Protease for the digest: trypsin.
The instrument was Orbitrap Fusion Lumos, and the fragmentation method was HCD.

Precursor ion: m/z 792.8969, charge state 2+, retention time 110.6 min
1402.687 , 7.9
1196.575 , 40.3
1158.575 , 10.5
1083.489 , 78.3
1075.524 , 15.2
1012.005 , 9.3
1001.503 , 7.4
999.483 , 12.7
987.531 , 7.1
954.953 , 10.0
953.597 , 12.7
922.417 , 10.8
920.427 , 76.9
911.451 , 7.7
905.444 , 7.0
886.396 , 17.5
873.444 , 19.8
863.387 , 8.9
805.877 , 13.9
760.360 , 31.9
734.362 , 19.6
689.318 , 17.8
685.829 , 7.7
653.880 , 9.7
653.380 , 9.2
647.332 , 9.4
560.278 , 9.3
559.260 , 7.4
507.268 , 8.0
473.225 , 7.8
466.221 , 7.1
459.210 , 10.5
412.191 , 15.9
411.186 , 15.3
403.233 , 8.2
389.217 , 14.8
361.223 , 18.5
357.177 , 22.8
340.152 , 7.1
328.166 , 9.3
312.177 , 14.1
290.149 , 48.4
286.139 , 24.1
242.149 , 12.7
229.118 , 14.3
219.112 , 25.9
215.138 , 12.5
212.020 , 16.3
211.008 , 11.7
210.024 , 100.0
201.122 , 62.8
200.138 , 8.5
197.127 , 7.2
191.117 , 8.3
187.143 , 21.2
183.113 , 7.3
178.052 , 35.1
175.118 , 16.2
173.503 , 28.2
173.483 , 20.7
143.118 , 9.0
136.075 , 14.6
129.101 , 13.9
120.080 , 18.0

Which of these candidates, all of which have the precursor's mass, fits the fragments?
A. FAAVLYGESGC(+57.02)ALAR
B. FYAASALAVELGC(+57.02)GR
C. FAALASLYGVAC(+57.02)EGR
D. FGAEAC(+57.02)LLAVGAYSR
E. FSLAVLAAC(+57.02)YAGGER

A; FAAVLYGESGC(+57.02)ALAR. The b and y ion matches total 9 for A, 1 for B, 4 for C, 1 for D and 1 for E.

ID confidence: confident, 99%
Identified fragments:
1083.489,y10
920.427,y9
290.149,b3
1196.575,y11
219.112,b2
734.362,y7
361.223,a4
120.080,immonium F
175.118,y1
389.217,b4
136.075,immonium Y
242.149,int AAV
647.332,y6
191.117,a2